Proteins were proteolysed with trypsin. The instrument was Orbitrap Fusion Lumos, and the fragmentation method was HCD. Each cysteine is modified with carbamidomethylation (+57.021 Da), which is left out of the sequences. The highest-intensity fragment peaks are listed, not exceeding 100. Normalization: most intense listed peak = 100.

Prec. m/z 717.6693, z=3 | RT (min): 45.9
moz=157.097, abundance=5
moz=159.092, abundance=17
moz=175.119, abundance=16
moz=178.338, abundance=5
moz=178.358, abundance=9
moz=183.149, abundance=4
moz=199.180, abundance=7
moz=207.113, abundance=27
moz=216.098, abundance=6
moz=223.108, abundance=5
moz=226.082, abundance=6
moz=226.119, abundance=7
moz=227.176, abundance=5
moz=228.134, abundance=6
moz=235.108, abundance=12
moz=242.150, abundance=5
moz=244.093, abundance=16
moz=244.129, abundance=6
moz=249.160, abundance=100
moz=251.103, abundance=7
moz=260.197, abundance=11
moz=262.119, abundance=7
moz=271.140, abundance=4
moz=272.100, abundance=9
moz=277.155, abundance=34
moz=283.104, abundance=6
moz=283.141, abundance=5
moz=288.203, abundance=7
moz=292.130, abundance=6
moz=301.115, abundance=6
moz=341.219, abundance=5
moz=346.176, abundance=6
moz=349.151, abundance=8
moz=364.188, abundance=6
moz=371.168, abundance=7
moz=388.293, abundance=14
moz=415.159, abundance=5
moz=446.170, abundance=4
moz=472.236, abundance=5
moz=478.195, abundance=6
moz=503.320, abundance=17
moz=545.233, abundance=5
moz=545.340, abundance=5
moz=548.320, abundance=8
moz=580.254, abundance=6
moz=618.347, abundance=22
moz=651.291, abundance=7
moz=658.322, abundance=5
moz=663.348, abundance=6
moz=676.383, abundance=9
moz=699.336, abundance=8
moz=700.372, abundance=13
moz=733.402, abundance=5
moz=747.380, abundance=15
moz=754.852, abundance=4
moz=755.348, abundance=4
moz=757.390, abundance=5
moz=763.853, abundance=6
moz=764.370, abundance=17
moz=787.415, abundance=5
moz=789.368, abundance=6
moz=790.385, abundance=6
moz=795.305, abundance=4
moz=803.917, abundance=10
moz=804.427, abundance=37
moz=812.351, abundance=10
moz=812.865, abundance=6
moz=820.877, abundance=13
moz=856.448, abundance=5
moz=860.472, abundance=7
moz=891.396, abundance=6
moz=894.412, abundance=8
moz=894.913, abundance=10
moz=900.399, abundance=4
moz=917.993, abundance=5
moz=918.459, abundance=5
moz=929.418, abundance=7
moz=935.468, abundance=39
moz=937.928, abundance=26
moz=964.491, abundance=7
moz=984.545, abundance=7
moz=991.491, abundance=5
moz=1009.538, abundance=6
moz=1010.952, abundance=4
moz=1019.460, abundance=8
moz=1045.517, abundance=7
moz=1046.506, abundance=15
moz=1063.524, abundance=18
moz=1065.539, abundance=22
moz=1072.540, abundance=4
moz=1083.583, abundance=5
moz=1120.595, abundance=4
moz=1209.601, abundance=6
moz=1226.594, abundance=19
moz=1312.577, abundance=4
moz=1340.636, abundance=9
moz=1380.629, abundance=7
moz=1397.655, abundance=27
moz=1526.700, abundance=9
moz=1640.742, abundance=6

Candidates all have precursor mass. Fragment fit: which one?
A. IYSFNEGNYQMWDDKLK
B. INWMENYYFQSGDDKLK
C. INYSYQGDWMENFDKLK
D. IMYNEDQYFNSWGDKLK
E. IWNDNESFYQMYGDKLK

Answer: A

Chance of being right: 0.99
Fragment assignments: 159.092: immonium W, 207.113: int SF-CO, 216.098: int NE-CO, 223.108: int YS-CO, 226.082: int NE-H2O, 235.108: int SF, 244.093: int NE, 244.129: int DK, 249.160: a2, 251.103: int YS, 260.197: y2, 262.119: int FN, 277.155: b2, 283.104: int NEG-H2O, 292.130: int YQ, 301.115: int NEG, 346.176: b3-H2O, 349.151: int SFN, 364.188: b3, 388.293: y3, 415.159: int NEGN, 478.195: int SFNE, 503.320: y4, 545.233: int WDDK, 618.347: y5, 699.336: y11^2, 754.852: y12-H2O^2, 755.348: y12-H2O^2 iso1, 763.853: y12^2, 804.427: y6, 820.877: y13^2, 894.412: y14^2, 894.913: y14^2 iso1, 929.418: y15-NH3^2, 935.468: y7, 937.928: y15^2, 1010.952: y16-NH3^2, 1019.460: y16^2, 1045.517: y8-H2O, 1046.506: y8-NH3, 1063.524: y8, 1226.594: y9, 1340.636: y10, 1380.629: y11-NH3, 1397.655: y11, 1526.700: y12, 1640.742: y13